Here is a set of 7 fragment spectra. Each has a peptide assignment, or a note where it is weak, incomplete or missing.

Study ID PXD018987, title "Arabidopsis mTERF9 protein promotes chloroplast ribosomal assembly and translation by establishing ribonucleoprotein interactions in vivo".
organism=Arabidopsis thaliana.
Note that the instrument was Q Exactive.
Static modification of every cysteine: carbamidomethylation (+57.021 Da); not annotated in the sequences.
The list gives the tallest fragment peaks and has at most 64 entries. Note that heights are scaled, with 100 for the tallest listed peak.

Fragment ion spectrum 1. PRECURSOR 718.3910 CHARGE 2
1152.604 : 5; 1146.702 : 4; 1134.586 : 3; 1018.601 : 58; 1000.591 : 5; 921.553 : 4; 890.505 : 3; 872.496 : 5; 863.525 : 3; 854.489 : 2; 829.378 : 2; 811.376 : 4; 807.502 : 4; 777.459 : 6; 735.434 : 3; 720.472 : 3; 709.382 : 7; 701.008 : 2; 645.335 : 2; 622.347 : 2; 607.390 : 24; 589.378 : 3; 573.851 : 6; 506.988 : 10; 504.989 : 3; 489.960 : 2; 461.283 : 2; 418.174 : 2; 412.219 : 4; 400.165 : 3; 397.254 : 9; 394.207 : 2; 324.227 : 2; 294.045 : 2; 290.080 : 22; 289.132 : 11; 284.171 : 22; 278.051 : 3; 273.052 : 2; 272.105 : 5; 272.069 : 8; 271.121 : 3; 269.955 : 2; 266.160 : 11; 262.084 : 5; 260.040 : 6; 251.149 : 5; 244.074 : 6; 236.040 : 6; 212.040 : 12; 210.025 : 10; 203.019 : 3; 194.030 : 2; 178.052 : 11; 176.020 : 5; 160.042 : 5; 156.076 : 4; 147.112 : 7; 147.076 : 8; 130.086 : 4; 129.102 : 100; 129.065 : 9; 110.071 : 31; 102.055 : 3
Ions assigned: 147.112 y1 +K | 284.171 y2 +H | 397.254 y3 +L | 607.390 y5 +PI | 720.472 y6 +L | 807.502 y7 +S | 921.553 y8 +N | 461.283 y8++ | 1018.601 y9 +P | 1146.702 y10 +K | 573.851 y10++ | 290.080 b2 +EC | 418.174 b3 +K | 829.378 b7 | 1152.604 b10 +PIL | 645.335 b11++ +H | 129.102 y1-H2O | 130.086 y1-NH3 | 266.160 y2-H2O | 1000.591 y9-H2O | 272.069 b2-H2O | 400.165 b3-H2O | 811.376 b7-H2O | 1134.586 b10-H2O | 102.055 a1 | 262.084 a2 | 709.382 p-H2O++ | 251.149 internal LH | 289.132 internal CK | 324.227 internal LPI | 412.219 internal PNSL | 622.347 internal PNSLPI | 110.071 immonium H
Peptide: ECKPNSLPILHK
Estimated confidence: near certain, 99%
Formula: C63H106N18O18S
Protein: Large ribosomal subunit protein uL24c (RPL24, P92959)
Neutral mass: 1434.767 Da
Stretches of unproven order: E1-C2, P8-I9

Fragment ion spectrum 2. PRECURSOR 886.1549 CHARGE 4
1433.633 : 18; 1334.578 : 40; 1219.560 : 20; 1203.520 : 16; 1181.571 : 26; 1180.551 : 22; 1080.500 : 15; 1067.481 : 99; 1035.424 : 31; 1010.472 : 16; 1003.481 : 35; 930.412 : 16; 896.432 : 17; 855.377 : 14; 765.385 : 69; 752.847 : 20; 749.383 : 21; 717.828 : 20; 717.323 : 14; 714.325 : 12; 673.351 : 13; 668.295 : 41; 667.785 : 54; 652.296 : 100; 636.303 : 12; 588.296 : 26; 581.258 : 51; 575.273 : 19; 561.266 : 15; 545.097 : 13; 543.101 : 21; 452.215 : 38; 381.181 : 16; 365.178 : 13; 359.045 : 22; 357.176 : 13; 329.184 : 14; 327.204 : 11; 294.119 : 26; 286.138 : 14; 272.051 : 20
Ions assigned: nothing assigned
Peptide: unknown
Neutral mass: 3540.590 Da

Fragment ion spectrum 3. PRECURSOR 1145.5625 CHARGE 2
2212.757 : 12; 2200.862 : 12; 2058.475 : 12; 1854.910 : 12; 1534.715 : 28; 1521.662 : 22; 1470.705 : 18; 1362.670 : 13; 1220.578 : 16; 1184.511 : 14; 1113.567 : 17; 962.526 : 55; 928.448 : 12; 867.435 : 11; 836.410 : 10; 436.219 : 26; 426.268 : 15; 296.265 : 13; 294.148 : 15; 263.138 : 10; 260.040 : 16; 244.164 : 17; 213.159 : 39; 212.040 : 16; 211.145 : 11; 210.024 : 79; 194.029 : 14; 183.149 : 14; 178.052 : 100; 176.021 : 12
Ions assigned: nothing assigned
Peptide: unassigned
Neutral mass: 2289.110 Da

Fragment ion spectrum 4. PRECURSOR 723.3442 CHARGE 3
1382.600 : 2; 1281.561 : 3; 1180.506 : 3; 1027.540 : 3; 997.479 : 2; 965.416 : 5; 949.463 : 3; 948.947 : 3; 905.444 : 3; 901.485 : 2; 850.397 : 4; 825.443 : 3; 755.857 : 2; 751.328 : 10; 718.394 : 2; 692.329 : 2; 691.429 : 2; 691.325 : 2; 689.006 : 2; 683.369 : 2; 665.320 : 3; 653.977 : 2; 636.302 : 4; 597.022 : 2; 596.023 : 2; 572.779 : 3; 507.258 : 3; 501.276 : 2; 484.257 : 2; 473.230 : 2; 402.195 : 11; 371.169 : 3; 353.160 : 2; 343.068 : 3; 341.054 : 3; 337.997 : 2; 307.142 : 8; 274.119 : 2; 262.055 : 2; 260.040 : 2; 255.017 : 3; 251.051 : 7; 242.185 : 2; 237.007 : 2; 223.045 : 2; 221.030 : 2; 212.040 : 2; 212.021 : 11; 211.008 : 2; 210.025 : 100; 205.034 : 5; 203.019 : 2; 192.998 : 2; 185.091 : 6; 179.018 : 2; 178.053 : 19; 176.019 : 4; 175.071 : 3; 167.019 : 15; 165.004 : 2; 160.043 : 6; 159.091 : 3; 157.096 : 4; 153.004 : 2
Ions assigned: 307.142 y2 +CK | 507.258 y4 +SI | 636.302 y5 +E | 751.328 y6 +D | 850.397 y7 +V | 965.416 y8 +D | 1180.506 y10 +SQ | 1281.561 y11 +T | 1382.600 y12 +T | 755.857 y13++ +K | 905.444 y15++ +WL | 948.947 y16++ +S | 997.479 y17++ +P | 665.320 y17+++ | 175.071 b2 +SS | 159.091 immonium W | 949.463 y16++ M+1
Peptide: SSPSWLKTTSQDVDESICK
Estimated confidence: near certain, 99%
Formula: C91H146N24O35S
Protein: Small ribosomal subunit protein uS15y (RPS13B, P59224)
Neutral mass: 2167.011 Da
Stretches of unproven order: W5-L6, S10-Q11, S16-I17, C18-K19

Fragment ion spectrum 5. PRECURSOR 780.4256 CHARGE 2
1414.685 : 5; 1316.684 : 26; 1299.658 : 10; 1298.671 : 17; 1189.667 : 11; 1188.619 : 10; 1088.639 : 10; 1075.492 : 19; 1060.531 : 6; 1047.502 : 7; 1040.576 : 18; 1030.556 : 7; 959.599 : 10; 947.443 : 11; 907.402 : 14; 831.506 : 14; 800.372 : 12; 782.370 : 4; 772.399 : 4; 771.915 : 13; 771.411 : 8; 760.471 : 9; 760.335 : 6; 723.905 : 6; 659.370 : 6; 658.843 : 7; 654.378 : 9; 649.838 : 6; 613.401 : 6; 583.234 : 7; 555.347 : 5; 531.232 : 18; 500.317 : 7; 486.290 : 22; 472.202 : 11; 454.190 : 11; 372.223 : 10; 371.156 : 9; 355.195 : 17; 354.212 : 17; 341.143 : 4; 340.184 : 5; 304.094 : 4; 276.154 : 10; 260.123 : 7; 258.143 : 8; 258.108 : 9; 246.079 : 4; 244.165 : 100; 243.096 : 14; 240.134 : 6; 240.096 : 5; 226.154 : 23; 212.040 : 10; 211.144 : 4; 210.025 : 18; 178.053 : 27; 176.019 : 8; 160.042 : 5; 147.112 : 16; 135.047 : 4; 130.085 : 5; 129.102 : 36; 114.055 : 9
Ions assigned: 147.112 y1 +K | 244.165 y2 +P | 372.223 y3 +Q | 500.317 y4 +K | 613.401 y5 +L | 760.471 y6 +F | 831.506 y7 +A | 959.599 y8 +K | 1088.639 y9 +E | 723.905 y12++ +EQT | 114.055 b1 +[Acetyl]-A | 243.096 b2 +E | 371.156 b3 +Q | 472.202 b4 +T | 800.372 b7 +EKA | 947.443 b8 +F | 1060.531 b9 +L | 1188.619 b10 +K | 1316.684 b11 +Q | 658.843 b11++ | 129.102 y1-H2O | 130.085 y1-NH3 | 226.154 y2-H2O | 354.212 y3-H2O | 355.195 y3-NH3 | 454.190 b4-H2O | 583.234 b5-H2O | 782.370 b7-H2O | 1298.671 b11-H2O | 1299.658 b11-NH3 | 649.838 b11-H2O++ | 771.411 p-H2O++ | 771.915 p-NH3++ | 240.096 internal EQ-H2O | 240.134 internal EK-H2O | 258.108 internal EQ | 258.143 internal EK
Peptide: [Acetyl]-AEQTEKAFLKQPK
Estimated confidence: near certain, 99%
Formula: C70H114N18O22
Neutral mass: 1558.837 Da
Stretches of unproven order: none

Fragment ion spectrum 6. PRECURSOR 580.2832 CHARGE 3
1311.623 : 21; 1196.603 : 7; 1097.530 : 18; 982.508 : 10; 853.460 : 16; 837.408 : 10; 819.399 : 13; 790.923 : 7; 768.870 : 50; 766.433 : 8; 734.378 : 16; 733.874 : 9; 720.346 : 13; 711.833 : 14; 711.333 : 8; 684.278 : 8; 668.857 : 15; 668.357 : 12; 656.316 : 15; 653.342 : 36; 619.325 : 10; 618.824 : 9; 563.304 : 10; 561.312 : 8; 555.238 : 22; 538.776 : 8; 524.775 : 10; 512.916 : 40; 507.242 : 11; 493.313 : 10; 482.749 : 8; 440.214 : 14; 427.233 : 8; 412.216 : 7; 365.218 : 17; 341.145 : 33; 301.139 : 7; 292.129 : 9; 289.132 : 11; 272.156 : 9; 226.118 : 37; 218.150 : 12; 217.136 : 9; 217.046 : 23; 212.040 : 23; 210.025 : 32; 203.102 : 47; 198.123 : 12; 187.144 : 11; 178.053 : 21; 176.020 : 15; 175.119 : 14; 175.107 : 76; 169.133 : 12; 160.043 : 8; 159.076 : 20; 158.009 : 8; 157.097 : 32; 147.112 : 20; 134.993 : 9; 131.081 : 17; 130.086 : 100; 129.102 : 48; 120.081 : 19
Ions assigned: 147.112 y1 +K | 218.150 y2 +A | 365.218 y3 +F | 493.313 y4 +K | 653.342 y5 +C | 766.433 y6 +I | 853.460 y7 +S | 427.233 y7++ | 982.508 y8 +E | 1097.530 y9 +D | 1196.603 y10 +V | 1311.623 y11 +D | 656.316 y11++ | 720.346 y12++ +Q | 768.870 y13++ +P | 512.916 y13+++ | 819.399 y14++ +T | 203.102 b2 +TT | 129.102 y1-H2O | 130.086 y1-NH3 | 482.749 y8-H2O++ | 711.333 y12-H2O++ | 711.833 y12-NH3++ | 175.107 a2 | 198.123 internal PQ-CO | 226.118 internal PQ | 289.132 internal CK | 341.145 internal PQD | 440.214 internal PQDV | 507.242 internal CKFA | 555.238 internal PQDVD | 684.278 internal PQDVDE | 120.081 immonium F
Peptide: TTPQDVDESICKFAK
Estimated confidence: near certain, 99%
Formula: C74H119N19O27S
Protein: Small ribosomal subunit protein uS15z (RPS13A, P59223)
Neutral mass: 1737.828 Da
Stretches of unproven order: none

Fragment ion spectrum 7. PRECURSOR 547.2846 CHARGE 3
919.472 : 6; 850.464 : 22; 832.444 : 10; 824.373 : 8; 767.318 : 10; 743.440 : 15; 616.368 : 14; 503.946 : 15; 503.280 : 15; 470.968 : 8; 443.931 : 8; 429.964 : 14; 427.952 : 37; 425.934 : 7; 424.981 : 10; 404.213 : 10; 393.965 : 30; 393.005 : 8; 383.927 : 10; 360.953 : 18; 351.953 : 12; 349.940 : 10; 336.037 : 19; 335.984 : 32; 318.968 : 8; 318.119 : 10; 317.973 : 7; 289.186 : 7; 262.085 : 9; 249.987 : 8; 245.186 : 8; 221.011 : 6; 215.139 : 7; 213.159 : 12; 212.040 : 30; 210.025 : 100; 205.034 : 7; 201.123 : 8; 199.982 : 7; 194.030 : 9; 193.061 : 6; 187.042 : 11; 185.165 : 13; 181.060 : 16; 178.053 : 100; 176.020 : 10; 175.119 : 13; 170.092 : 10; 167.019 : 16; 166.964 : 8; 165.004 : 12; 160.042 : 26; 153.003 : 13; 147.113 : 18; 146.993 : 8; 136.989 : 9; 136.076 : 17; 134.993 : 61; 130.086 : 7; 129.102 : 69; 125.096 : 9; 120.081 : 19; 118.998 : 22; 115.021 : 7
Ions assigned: nothing assigned
Peptide: no confident match
Neutral mass: 1638.832 Da